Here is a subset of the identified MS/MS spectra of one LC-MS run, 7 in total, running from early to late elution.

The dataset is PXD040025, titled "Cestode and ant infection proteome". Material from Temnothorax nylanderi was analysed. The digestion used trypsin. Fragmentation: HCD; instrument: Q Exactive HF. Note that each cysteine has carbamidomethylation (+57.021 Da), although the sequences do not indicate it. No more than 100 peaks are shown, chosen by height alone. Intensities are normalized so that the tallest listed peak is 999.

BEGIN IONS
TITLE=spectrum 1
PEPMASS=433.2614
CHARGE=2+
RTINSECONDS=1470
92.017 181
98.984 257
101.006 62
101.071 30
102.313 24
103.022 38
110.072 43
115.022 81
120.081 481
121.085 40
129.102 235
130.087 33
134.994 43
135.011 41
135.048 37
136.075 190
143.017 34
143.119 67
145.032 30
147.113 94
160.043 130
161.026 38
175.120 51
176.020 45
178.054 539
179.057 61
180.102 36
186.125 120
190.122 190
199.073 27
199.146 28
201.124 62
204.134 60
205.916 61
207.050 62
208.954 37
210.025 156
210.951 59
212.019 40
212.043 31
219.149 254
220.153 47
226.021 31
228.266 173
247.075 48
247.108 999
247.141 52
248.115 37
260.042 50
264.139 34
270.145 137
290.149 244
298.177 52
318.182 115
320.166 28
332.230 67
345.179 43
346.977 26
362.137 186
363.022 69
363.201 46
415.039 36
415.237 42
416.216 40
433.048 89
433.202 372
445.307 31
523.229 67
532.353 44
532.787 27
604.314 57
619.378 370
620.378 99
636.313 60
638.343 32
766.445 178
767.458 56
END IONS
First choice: VFSSIGKK (confidence 90%)
Peak labels: [(147.11, "y1"), (332.23, "y3"), (445.31, "y4"), (532.35, "y5"), (619.38, "y6"), (766.45, "y7"), (247.14, "b2"), (129.10, "y1-H2O"), (130.09, "y1-NH3"), (219.15, "a2"), (345.18, "internal SSIG"), (120.08, "immonium F"), (121.09, "immonium F M+1"), (220.15, "a2 M+1"), (620.38, "y6 M+1")]

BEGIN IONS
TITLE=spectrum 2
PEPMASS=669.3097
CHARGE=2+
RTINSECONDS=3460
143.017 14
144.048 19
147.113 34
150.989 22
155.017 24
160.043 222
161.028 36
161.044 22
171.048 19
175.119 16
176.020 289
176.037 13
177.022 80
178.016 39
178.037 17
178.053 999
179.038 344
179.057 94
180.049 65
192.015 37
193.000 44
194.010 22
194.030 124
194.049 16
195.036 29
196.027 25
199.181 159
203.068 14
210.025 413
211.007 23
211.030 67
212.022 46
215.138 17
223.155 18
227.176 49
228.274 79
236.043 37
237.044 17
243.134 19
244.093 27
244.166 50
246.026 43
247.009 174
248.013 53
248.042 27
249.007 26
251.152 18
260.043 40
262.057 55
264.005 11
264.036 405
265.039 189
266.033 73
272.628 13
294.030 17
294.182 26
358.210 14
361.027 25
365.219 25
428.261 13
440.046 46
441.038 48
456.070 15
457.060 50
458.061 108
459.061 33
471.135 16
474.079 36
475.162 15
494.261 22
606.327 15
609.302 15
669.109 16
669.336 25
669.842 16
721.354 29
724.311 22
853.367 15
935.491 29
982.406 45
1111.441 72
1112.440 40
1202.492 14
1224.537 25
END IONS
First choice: LLEEEDDEAFK (confidence 90%)
Peak labels: [(147.11, "y1"), (294.18, "y2"), (365.22, "y3"), (494.26, "y4"), (724.31, "y6"), (853.37, "y7"), (982.41, "y8"), (1111.44, "y9"), (1224.54, "y10"), (227.18, "b2"), (199.18, "a2"), (1112.44, "y9 M+1")]

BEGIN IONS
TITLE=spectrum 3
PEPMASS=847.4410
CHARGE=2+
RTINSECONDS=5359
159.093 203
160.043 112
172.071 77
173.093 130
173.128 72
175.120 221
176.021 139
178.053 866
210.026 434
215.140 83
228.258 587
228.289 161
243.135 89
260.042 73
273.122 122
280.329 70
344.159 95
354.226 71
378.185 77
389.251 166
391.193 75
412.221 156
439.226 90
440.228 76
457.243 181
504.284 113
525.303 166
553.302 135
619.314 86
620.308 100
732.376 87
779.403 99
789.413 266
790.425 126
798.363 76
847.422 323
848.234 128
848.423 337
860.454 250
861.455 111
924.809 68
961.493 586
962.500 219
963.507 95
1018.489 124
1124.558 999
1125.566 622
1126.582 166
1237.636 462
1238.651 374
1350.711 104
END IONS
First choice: ATGNLLYTAGIDDTLR (confidence 99%)
Peak labels: [(175.12, "y1"), (389.25, "y3"), (504.28, "y4"), (619.31, "y5"), (732.38, "y6"), (789.41, "y7"), (860.45, "y8"), (961.49, "y9"), (1124.56, "y10"), (1237.64, "y11"), (1350.71, "y12"), (173.09, "b2"), (344.16, "b4"), (457.24, "b5"), (439.23, "b5-H2O"), (553.30, "b6-NH3"), (172.07, "internal GN"), (215.14, "internal TL"), (273.12, "internal TGN"), (861.46, "y8 M+1"), (962.50, "y9 M+1"), (963.51, "y9 M+2"), (1125.57, "y10 M+1")]

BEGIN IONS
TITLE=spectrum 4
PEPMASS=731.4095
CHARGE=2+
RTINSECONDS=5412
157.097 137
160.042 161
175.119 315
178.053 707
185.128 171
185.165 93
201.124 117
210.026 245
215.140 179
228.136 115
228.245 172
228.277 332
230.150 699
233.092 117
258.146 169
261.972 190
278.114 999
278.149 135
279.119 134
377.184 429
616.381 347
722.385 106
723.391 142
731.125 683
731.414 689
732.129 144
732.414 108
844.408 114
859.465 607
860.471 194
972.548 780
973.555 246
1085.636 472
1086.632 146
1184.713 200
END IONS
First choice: YNVLLQDSGIALR (confidence 98%)
Peak labels: [(175.12, "y1"), (616.38, "y6"), (859.47, "y8"), (972.55, "y9"), (1085.64, "y10"), (1184.71, "y11"), (278.11, "b2"), (377.18, "b3"), (731.41, "precursor++"), (185.13, "internal IA"), (258.15, "internal SGI"), (279.12, "b2 M+1"), (860.47, "y8 M+1"), (973.56, "y9 M+1"), (1086.63, "y10 M+1")]

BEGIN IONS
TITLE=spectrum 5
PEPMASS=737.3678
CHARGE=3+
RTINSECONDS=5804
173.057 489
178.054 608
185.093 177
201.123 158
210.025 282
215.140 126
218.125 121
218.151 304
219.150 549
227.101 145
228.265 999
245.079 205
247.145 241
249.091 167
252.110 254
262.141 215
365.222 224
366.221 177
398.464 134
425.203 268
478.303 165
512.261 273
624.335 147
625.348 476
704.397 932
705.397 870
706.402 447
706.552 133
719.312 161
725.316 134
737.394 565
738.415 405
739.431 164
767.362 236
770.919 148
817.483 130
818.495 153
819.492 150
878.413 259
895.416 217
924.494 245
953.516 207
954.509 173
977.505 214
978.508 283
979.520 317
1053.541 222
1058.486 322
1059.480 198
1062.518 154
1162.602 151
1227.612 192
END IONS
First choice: NHLFLLADEVYQDNIYDK (confidence 99%)
Peak labels: [(262.14, "y2"), (425.20, "y3"), (767.36, "y6"), (895.42, "y7"), (1058.49, "y8"), (252.11, "b2"), (512.26, "b4"), (625.35, "b5"), (924.49, "b8"), (1053.54, "b9"), (1059.48, "y8 M+1")]

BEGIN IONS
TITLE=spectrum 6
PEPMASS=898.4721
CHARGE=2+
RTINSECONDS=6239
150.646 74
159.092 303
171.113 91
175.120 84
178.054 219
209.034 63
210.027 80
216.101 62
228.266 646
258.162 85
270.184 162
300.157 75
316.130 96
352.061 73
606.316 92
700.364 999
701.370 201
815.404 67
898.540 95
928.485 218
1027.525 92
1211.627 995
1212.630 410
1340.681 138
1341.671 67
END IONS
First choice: GLVWEPSVLDPEEGIR (confidence 90%)
Peak labels: [(175.12, "y1"), (700.36, "y6"), (815.40, "y7"), (928.49, "y8"), (1027.53, "y9"), (1211.63, "y11"), (606.32, "y11++"), (1340.68, "y12"), (171.11, "b2"), (270.18, "b3"), (300.16, "internal EGI"), (316.13, "internal WE"), (159.09, "immonium W"), (701.37, "y6 M+1"), (1212.63, "y11 M+1")]

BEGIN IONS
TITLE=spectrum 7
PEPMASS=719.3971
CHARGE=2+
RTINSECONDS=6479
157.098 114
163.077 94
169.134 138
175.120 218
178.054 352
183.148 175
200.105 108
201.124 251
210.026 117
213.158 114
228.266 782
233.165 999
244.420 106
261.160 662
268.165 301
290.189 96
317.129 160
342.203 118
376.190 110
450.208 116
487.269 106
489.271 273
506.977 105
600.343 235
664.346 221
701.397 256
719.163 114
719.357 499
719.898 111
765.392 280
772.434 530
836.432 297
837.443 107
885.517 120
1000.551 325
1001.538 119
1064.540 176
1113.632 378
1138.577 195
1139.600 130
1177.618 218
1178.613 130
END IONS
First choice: FILDIATLTGAM(ox)R (confidence 90%)
Peak labels: [(175.12, "y1"), (450.21, "y4"), (664.35, "y6"), (765.39, "y7"), (836.43, "y8"), (1064.54, "y10"), (1177.62, "y11"), (261.16, "b2"), (489.27, "b4"), (600.34, "y6-CH4SO"), (701.40, "y7-CH4SO"), (772.43, "y8-CH4SO"), (885.52, "y9-CH4SO"), (1113.63, "y11-CH4SO"), (233.17, "a2"), (342.20, "internal ILD"), (1178.61, "y11 M+1")]